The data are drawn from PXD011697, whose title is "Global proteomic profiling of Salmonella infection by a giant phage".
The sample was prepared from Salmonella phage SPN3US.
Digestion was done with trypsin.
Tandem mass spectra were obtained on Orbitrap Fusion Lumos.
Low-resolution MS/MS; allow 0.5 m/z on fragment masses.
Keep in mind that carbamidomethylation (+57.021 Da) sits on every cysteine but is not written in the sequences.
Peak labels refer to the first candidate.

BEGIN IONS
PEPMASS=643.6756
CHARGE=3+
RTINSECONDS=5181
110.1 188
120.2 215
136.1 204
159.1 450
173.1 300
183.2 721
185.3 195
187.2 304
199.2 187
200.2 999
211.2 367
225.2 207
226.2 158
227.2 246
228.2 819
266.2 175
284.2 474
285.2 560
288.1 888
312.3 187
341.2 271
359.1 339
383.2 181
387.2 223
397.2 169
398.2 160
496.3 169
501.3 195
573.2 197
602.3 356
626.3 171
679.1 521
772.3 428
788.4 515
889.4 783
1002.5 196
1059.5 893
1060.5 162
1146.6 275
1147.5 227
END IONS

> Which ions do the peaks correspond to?
284.2 → y2 +HK
383.2 → y3 +V
496.3 → y4 +L
1146.6 → y10
679.1 → y12^2 +PI
772.3 → y13^2 +W
173.1 → b2 +GD
288.1 → b3 +D
387.2 → b4 +V
573.2 → b5 +W
266.2 → y2-H2O
359.1 → a4
110.1 → immonium H
120.2 → immonium F
159.1 → immonium W
1147.5 → y10 M+1

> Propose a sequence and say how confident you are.
GDDVWPITSTTFILVHK
P(correct): 99%

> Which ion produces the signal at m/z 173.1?
The annotation at m/z 173.1 is b2, which stands for the first 2 residues (GD), charge 1+.

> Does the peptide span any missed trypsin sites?
Zero.